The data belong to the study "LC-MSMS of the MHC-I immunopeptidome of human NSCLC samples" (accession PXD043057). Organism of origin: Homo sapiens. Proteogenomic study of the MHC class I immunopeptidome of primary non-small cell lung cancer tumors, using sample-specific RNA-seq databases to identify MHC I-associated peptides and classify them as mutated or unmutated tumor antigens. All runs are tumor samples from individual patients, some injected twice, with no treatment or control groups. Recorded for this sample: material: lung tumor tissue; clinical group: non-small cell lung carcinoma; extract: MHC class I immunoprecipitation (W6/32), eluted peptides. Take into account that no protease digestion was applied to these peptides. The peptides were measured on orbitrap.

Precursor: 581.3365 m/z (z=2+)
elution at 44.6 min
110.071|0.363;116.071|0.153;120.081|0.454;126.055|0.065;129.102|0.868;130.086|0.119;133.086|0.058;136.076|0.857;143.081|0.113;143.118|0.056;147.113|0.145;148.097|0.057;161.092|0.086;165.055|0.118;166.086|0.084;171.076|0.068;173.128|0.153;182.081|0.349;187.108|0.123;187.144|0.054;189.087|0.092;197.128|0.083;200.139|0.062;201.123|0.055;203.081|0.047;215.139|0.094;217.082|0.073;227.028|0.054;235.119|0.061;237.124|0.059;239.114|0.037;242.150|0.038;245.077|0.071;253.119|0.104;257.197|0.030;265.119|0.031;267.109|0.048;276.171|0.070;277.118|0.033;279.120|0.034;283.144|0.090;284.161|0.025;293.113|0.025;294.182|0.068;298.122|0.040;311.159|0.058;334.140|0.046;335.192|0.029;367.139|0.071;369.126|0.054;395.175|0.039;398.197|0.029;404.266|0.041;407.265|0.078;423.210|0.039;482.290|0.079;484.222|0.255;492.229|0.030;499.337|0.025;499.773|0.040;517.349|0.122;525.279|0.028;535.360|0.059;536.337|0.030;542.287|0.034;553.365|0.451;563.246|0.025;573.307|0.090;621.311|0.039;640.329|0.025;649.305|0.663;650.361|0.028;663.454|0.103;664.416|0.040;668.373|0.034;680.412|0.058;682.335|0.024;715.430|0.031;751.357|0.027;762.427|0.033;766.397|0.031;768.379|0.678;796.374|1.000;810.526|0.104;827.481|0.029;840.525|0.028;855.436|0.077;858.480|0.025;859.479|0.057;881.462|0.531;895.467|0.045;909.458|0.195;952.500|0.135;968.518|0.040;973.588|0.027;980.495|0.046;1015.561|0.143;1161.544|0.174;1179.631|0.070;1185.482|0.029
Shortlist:
1. STYFKKLFK	almost certain, 99%
Theoretical neutral mass: 1160.6594 Da; Backbone bonds with an ion: 7 of 8; Protein: Zinc finger and BTB domain-containing protein 14 (ZBTB14, O43829); Position in protein: 58-66; Taxon: Homo sapiens; Stretches of unproven order: S1-T2
Assigned peaks: immonium F = 120.081, y1-H2O = 129.102, y1-NH3 = 130.086, immonium Y = 136.076, y1 = 147.113, a2 = 161.092, b2-H2O = 171.076, b2 = 189.087, y2-H2O = 276.171, y2 = 294.182, b3-H2O = 334.140, int(FKK) = 404.266, y3 = 407.265, b8-NH3^2 = 499.773, y4-H2O = 517.349, y4 = 535.360, y5 = 663.454, y6 = 810.526, y7 = 973.588, b8 = 1015.561
Looks chimeric with: HERPEFIAY (2+), giving y1 = 182.081, y2 = 253.119, b2 = 267.109, b3 = 423.210, b5 = 649.305, b6 = 796.374, y7 = 895.467, b7 = 909.458, b8 = 980.495